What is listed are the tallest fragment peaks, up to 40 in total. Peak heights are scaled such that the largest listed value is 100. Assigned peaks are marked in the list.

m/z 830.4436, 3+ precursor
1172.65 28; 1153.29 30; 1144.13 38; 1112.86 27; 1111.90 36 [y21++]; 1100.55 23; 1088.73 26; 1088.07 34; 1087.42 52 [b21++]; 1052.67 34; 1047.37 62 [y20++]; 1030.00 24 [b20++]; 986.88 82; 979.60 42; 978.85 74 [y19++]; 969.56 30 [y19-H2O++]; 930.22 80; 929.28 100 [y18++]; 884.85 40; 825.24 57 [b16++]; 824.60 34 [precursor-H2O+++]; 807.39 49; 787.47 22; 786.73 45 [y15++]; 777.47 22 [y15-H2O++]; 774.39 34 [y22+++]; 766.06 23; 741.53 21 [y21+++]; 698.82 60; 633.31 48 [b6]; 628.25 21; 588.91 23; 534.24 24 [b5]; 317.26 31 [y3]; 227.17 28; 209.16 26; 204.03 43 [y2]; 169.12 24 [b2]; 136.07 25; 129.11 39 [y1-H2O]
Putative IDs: {"APVEHVVADAGAFLRDAPLQDIGK": "fairly confident"}
Chemical formula: C111H177N31O34
Calculated mass: 2488.3074 Da
Precursor error: +0.6 ppm
Bond coverage: 10 of 23
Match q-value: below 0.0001
Protein: RNA-binding protein NOB1 (Nob1, Q8BW10)
Location: 2-25
Organism: Mus musculus

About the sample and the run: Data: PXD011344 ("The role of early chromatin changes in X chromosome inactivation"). Organism(s): Mus musculus. Sample conditions: strain: TX1072 female embryonic stem cell line or derived clone; material: embryonic stem cell nuclear extract; extract: anti-FLAG immunoprecipitation, on-bead digest. Digest: trypsin. For these measurements the instrument was Orbitrap Fusion and fragmentation was done by HCD. Low-resolution MS/MS; allow 0.5 m/z on fragment masses.